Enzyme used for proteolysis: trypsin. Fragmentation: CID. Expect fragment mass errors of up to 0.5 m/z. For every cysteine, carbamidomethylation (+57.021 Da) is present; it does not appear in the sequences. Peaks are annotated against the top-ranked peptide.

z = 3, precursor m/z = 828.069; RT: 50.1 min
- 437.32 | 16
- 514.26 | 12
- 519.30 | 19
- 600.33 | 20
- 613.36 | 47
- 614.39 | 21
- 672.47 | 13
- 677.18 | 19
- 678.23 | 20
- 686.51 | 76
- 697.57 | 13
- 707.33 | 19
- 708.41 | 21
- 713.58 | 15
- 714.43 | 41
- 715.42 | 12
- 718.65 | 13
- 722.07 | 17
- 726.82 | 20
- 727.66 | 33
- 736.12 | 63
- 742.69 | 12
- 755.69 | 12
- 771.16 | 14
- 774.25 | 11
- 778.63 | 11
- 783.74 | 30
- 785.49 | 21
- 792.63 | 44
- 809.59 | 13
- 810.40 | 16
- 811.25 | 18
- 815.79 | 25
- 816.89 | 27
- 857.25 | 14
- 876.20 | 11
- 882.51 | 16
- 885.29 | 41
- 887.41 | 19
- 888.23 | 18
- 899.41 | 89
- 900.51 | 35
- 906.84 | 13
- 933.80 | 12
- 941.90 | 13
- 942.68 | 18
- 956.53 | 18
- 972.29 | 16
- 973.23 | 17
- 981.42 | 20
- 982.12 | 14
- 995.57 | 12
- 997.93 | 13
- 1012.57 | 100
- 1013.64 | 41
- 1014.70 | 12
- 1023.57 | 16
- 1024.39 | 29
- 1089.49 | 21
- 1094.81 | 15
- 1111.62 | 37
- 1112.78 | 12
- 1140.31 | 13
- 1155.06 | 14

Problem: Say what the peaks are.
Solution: 437.32 [y3] | 600.33 [y4] | 714.43 [y5] | 785.49 [y6] | 899.41 [y7] | 1012.57 [y8] | 1111.62 [y9] | 713.58 [y12(2+)] | 956.53 [b10] | 686.51 [b14(2+)] | 736.12 [b15(2+)] | 792.63 [b16(2+)] | 885.29 [b18(2+)] | 1023.57 [b20(2+)] | 995.57 [y8-NH3] | 876.20 [b18-H2O(2+)] | 715.42 [y5 iso1] | 900.51 [y7 iso1] | 1013.64 [y8 iso1] | 1112.78 [y9 iso1]

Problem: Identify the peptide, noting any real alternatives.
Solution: SMGPDGLKAVTENAVLNANYMMR
Confidence in the match: near certain, 99%
Runners-up: none

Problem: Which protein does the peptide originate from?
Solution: Probable glycine dehydrogenase (decarboxylating) subunit 2 (gcvPB, P54377), residues 343 to 365.